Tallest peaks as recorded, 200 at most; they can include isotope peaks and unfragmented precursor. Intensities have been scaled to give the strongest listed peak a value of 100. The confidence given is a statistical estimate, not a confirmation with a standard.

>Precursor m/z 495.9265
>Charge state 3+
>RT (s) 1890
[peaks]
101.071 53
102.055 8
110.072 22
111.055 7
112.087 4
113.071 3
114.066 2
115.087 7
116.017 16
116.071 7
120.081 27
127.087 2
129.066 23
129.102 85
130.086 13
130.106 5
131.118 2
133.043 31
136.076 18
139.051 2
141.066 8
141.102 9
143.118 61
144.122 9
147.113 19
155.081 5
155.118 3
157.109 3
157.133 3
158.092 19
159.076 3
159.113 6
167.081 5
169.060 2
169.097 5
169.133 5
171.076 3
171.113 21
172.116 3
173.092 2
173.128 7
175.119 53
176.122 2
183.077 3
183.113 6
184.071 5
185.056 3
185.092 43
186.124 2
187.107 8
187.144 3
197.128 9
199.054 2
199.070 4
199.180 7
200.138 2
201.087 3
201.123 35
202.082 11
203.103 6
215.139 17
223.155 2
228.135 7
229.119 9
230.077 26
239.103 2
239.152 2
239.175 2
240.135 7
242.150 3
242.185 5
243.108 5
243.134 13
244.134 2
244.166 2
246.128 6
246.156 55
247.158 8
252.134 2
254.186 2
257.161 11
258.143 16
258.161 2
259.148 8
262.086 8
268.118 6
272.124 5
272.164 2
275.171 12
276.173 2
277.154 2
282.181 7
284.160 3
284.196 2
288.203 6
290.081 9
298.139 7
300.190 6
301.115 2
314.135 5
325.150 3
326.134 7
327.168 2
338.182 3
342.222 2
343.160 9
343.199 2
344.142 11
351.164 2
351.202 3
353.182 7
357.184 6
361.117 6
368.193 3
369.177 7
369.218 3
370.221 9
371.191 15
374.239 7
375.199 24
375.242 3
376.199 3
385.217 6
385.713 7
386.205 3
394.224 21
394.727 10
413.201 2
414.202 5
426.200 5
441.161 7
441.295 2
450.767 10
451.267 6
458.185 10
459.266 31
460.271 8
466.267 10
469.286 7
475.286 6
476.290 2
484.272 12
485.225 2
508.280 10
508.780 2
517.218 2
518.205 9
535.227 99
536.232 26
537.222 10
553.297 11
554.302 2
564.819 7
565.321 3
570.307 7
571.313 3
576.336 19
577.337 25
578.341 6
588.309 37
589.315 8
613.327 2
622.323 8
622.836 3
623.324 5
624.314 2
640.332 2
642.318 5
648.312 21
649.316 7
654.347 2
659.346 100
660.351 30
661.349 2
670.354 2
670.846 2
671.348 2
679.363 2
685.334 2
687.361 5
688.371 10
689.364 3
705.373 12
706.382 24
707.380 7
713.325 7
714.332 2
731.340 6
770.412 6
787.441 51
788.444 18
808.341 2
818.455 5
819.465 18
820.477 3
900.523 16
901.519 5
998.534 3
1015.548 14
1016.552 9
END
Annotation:
y6: 659.35
a2: 101.07
y1: 175.12
y7: 787.44
y5: 588.31
y4: 459.27
y6 isotope: 660.35
b2: 129.07
y7^2+: 394.22
y1-NH3: 158.09
y7 isotope: 788.44
y8: 900.52
y9: 1015.55
internal DLD: 344.14
y9^2+: 508.28
internal NDLD: 458.19
y8^2+: 450.77
y7^2+ isotope: 394.73
y9 isotope: 1016.55
internal NDL: 343.16
imm E: 102.06
y5 isotope: 589.32
y4 isotope: 460.27
y7-NH3^2+: 385.71
b2-H2O: 111.06
y10^2+: 564.82
y8^2+ isotope: 451.27
y7-NH3: 770.41
y2: 288.20
y3-NH3: 385.22
y8 isotope: 901.52
b3: 243.11
y6-NH3: 642.32
imm R-NH3: 112.09
y10^2+ isotope: 565.32
internal KAEG: 386.21
y1-H2O: 157.11
y9-NH3: 998.53
y6 2nd isotope: 661.35
y12-H2O^2+: 670.35
internal AND: 301.12
y9^2+ isotope: 508.78
y1 isotope: 176.12
y12-NH3^2+: 670.85
y11-H2O^2+: 613.33
y12-NH3^2+ isotope: 671.35
ID: GANDLDIKAEGNIR
Confidence in the match: high
Intensity explained: 32%
Bonds covered: 11 of 13
From protein: Collagen alpha-2(V) chain (COL5A2, P05997)
Protein positions: 1427-1440
Taxon: Homo sapiens
Residues the ladder does not order: G1-A2, G11-N12

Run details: organism=Homo sapiens. Sample details: strain: primary human umbilical vein endothelial cells (HUVEC); material: cells; extract: nuclear protein fraction; treatment: untreated control; method: Q Exactive, data-dependent label-free. Digestion was done with trypsin. Frag. method: HCD.